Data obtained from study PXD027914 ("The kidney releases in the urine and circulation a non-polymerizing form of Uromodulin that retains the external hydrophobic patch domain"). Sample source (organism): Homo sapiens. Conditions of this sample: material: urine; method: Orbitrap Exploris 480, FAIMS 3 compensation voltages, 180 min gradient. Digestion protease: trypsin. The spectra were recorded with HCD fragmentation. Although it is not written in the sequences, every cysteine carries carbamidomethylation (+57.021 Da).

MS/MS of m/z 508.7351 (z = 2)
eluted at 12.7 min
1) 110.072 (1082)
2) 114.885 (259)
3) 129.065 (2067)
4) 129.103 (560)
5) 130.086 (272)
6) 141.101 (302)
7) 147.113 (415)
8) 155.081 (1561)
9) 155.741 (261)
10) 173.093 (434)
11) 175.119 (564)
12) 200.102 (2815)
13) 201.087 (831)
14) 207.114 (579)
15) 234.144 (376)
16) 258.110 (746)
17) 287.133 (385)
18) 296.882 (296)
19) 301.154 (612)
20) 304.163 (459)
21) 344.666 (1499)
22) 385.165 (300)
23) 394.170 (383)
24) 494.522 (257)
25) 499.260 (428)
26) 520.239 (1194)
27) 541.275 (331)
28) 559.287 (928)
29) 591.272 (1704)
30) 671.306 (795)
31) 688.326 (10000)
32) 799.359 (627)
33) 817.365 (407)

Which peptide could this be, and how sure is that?
AGAEPASERE
Est. probability: 0.99
Other candidates: none

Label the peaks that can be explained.
y2: 304.163
y4: 520.239
y5: 591.272
y6: 688.326
y6^2+: 344.666
y7: 817.365
b2: 129.065
b3: 200.102
y2-NH3: 287.133
y6-NH3: 671.306
y7-H2O: 799.359
internal AE-CO: 173.093
internal AE: 201.087
internal GAE: 258.110
internal PASER: 541.275